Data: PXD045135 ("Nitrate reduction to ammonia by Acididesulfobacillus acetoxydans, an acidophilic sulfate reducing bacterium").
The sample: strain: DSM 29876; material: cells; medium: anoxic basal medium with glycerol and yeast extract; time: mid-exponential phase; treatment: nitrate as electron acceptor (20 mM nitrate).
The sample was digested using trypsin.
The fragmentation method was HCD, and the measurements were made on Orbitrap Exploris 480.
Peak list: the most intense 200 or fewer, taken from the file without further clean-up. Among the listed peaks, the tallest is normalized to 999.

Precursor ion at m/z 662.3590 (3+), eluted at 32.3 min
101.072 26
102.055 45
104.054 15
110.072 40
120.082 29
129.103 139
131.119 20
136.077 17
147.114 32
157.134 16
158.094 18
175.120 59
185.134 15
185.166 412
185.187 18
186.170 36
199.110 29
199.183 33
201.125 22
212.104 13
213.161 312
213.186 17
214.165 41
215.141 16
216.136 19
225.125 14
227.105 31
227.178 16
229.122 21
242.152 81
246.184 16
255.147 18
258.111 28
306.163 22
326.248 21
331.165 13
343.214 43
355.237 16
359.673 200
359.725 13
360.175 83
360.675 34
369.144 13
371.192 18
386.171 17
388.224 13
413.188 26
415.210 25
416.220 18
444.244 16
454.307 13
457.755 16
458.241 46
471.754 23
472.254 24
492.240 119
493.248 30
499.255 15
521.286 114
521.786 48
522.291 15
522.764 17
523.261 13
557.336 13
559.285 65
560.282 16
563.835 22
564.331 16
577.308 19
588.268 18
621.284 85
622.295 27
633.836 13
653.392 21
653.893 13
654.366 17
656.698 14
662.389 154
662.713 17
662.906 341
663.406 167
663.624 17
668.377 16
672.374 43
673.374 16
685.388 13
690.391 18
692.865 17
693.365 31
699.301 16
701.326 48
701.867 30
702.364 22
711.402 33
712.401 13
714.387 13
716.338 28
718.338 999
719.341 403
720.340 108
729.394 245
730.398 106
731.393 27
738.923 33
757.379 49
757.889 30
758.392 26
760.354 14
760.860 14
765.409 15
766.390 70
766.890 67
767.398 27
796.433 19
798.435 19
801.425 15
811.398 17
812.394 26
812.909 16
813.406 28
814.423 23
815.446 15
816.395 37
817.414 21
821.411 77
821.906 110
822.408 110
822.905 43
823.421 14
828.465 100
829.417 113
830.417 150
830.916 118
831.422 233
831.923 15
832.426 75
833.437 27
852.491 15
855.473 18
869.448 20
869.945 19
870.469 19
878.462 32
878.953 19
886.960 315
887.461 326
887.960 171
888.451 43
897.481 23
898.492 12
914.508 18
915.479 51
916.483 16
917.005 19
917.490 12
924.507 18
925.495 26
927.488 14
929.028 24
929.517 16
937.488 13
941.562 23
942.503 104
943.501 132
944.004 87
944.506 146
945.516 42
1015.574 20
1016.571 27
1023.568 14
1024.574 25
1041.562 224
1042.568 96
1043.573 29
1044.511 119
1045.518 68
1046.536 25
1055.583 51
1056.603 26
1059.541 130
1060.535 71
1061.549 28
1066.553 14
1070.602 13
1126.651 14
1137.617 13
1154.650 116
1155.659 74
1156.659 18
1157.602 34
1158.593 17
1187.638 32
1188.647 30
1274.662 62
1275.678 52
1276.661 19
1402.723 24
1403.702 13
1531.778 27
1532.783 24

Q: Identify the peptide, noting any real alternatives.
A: VLIQEQSKDILPEWMR (confident)

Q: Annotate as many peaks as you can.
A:
| m/z | ion |
|---|---|
| 101.072 | Imm-Q |
| 102.055 | Imm-E |
| 104.054 | Imm-M |
| 158.094 | y1-NH3 |
| 175.120 | y1 |
| 185.166 | a2 |
| 186.170 | a2 iso1 |
| 199.110 | int(PE-CO) |
| 199.183 | int(LI-CO) |
| 201.125 | int(DI-CO) |
| 213.161 | b2 |
| 214.165 | b2 iso1 |
| 216.136 | int(SK) |
| 227.105 | int(PE) |
| 227.178 | int(LI) |
| 229.122 | int(DI) |
| 242.152 | int(IQ) |
| 258.111 | int(QE) |
| 306.163 | y2 |
| 326.248 | b3 |
| 331.165 | int(SKD) |
| 355.237 | int(LIQ) |
| 359.673 | y5 2+ |
| 360.175 | y5 2+ iso1 |
| 360.675 | y5 2+ iso2 |
| 371.192 | int(IQE) |
| 386.171 | int(QEQ) |
| 416.220 | y6 2+ |
| 444.244 | int(SKDI) |
| 454.307 | b4 |
| 492.240 | y3 |
| 499.255 | int(IQEQ) |
| 521.286 | b9 2+ |
| 521.786 | b9 2+ iso1 |
| 522.291 | b9 2+ iso2 |
| 621.284 | y4 |
| 692.865 | y11-H2O 2+ |
| 701.867 | y11 2+ |
| 702.364 | y11 2+ iso1 |
| 711.402 | b6 |
| 712.401 | b6 iso1 |
| 718.338 | y5 |
| 719.341 | y5 iso1 |
| 720.340 | y5 iso2 |
| 757.379 | y12-H2O 2+ |
| 766.390 | y12 2+ |
| 766.890 | y12 2+ iso1 |
| 767.398 | y12 2+ iso2 |
| 798.435 | b7 |
| 813.406 | y6-H2O |
| 821.411 | y13-H2O 2+ |
| 821.906 | y13-NH3 2+ |
| 822.408 | y13-NH3 2+ iso1 |
| 822.905 | y13-NH3 2+ iso2 |
| 830.417 | y13 2+ |
| 830.916 | y13 2+ iso1 |
| 831.422 | y6 |
| 832.426 | y6 iso1 |
| 886.960 | y14 2+ |
| 887.461 | y14 2+ iso1 |
| 887.960 | y14 2+ iso2 |
| 927.488 | y7-NH3 |
| 943.501 | y15 2+ |
| 944.004 | y15 2+ iso1 |
| 944.506 | y7 |
| 945.516 | y7 iso1 |
| 1041.562 | b9 |
| 1042.568 | b9 iso1 |
| 1043.573 | b9 iso2 |
| 1059.541 | y8 |
| 1060.535 | y8 iso1 |
| 1126.651 | a10 |
| 1137.617 | b10-NH3 |
| 1154.650 | b10 |
| 1155.659 | b10 iso1 |
| 1156.659 | b10 iso2 |
| 1187.638 | y9 |
| 1188.647 | y9 iso1 |
| 1274.662 | y10 |
| 1402.723 | y11 |
| 1531.778 | y12 |
| 1532.783 | y12 iso1 |